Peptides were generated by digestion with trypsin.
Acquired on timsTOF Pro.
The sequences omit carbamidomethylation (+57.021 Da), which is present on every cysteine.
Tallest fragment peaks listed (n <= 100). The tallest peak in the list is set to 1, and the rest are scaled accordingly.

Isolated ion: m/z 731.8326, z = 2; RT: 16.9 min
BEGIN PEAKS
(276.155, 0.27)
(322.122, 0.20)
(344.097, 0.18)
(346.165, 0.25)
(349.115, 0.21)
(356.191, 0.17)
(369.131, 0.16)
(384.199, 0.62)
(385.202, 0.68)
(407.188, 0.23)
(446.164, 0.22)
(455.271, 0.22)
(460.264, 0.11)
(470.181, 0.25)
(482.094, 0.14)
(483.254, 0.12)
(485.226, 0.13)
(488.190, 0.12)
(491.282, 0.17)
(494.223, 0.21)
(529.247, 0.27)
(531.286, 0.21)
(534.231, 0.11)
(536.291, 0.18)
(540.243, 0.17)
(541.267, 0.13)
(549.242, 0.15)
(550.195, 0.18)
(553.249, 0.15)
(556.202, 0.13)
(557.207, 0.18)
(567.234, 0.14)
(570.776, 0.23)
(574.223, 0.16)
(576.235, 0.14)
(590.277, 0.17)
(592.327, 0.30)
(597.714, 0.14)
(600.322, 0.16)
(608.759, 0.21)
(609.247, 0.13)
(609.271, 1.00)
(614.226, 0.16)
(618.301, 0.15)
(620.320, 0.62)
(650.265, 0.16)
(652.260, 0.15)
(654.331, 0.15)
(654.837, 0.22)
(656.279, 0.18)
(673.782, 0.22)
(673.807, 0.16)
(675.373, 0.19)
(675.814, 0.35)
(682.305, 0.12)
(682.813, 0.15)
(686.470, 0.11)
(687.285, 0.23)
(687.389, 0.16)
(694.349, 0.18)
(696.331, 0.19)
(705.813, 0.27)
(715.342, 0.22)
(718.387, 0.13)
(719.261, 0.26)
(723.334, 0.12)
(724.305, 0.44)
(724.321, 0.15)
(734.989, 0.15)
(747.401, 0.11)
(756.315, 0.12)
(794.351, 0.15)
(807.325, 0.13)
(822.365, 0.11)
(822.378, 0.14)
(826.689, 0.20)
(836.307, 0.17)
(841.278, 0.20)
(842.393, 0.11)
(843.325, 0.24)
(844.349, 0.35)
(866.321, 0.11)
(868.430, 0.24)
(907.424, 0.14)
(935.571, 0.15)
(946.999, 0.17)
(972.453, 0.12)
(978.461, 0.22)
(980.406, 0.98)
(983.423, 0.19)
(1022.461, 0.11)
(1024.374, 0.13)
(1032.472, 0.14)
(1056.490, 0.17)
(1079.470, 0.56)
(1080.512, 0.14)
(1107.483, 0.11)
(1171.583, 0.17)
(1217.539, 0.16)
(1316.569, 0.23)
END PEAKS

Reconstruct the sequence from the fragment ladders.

At charge 2+, a precursor m/z of 731.8326 gives a neutral mass of 1461.651 Da.

With water plus a proton (19.018) as the starting point, the y ladder from the C-terminus reads:
y2 276.155: +257.137 = perhaps E + K, or R + T (order unknown)
y3 407.188: +131.033 = M
y4 494.223: +87.035 = S
y6 756.315: +262.092 = perhaps D + F, or M + M (order unknown)
y8 980.406: +224.091 = perhaps H + S (order unknown)
y9 1079.470: +99.064 = V
Remaining mass between the last y ion and MH+: 383.19 = a gap of unknown composition

b ladder from the N-terminus, baseline proton = 1.007:
b? 384.199: +383.192 = a gap of unknown composition
b? 620.320: +236.121 = perhaps H + V (order unknown)
b? 822.378: +202.058 = perhaps A + M, or D + S (order unknown)
b? 1056.490: +234.112 = perhaps A + Y, or F + S, or H + P (order unknown)
b? 1316.569: +260.079 = perhaps E + M (order unknown)
Gap between the last b ion and the whole peptide (MH+, less water): 128.08 = K

b 620.320 plus y 980.406 differs from the neutral mass plus two protons by 137.06 = H
b 620.320 plus y 756.315 differs from the neutral mass plus two protons by 87.03 = S
b 822.378 plus y 756.315 differs from the neutral mass plus two protons by 115.03 = D
b 822.378 plus y 494.223 differs from the neutral mass plus two protons by 147.06 = F
b 1316.569 plus y 276.155 differs from the neutral mass plus two protons by 129.06 = E

So far the sequence reads <gap 383.192>VHSDFSMEK, with masses in place of the unread parts.

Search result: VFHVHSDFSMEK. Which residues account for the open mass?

Gap 383.192 -> VFH (383.196)
The whole peptide comes to 1461.671 Da, against 1461.651 measured.

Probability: 99%
Ion assignments:
- y2, 276.155
- y3, 407.188
- y4, 494.223
- y6, 756.315
- y8, 980.406
- y9, 1079.470
- y9 2+, 540.243
- y10 2+, 608.759
- y11 2+, 682.305
- b3, 384.199
- b5, 620.320
- b7, 822.378
- b8 2+, 485.226
- b9, 1056.490
- b11, 1316.569
- y11-NH3 2+, 673.782
- a5, 592.327
- p-NH3 2+, 723.334